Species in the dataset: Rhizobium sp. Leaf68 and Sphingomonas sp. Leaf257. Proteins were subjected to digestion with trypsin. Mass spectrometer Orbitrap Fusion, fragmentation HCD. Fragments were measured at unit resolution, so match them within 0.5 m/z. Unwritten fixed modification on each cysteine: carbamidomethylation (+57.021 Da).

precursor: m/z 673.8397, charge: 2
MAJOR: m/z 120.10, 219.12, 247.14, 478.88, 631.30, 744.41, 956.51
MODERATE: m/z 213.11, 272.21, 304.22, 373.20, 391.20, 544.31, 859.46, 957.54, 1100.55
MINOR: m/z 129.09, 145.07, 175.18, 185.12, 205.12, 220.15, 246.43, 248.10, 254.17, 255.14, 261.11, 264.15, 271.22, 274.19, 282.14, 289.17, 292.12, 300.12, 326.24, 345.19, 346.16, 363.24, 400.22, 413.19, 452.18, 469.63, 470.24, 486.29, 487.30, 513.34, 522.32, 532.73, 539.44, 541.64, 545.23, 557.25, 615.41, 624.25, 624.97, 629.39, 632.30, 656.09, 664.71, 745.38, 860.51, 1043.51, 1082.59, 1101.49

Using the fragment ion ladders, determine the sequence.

Given a precursor m/z of 673.8397 and a charge of 2+, the neutral mass equals 1345.665 Da.

Reading from the C-terminal end, the y series starts at water plus a proton (19.018):
y1 175.18: +156.16 = R
y2 272.21: +97.03 = P
y3 400.22: +128.01 = K/Q
y4 487.30: +87.08 = S
y5 544.31: +57.01 = G
y6 631.30: +86.99 = S
y7 744.41: +113.11 = L/I
y8 859.46: +115.05 = D
y9 956.51: +97.05 = P
y10 1043.51: +87.00 = S
y11 1100.55: +57.04 = G
Remaining mass between the last y ion and MH+: 246.12 = maybe D + M, or F + V, or M(+15.99) + V; order not shown

Beginning at a proton (1.007), read the b ions from the N-terminus:
b2 247.14: +246.13 = maybe D + M, or F + V, or M(+15.99) + V; order not shown
b3 304.22: +57.08 = G
b4 391.20: +86.98 = S

Combined: <gap 246.13>GSPDLSGS(K/Q)PR. These steps give only the mass of each gap. Each L may be isoleucine.

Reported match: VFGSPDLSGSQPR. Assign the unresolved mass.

246.13 = VF (calculated 246.137)
Calculated mass 1345.663 Da; observed 1345.665 Da.

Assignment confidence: 0.99
Peak assignments: 175.18 is y1 | 272.21 is y2 | 400.22 is y3 | 487.30 is y4 | 544.31 is y5 | 631.30 is y6 | 744.41 is y7 | 859.46 is y8 | 956.51 is y9 | 478.88 is y9(2+) | 1043.51 is y10 | 522.32 is y10(2+) | 1100.55 is y11 | 247.14 is b2 | 304.22 is b3 | 391.20 is b4 | 254.17 is y2-H2O | 513.34 is y10-H2O(2+) | 1082.59 is y11-H2O | 373.20 is b4-H2O | 219.12 is a2 | 363.24 is a4 | 120.10 is Imm-F | 545.23 is y5+i | 632.30 is y6+i | 745.38 is y7+i | 957.54 is y9+i | 1101.49 is y11+i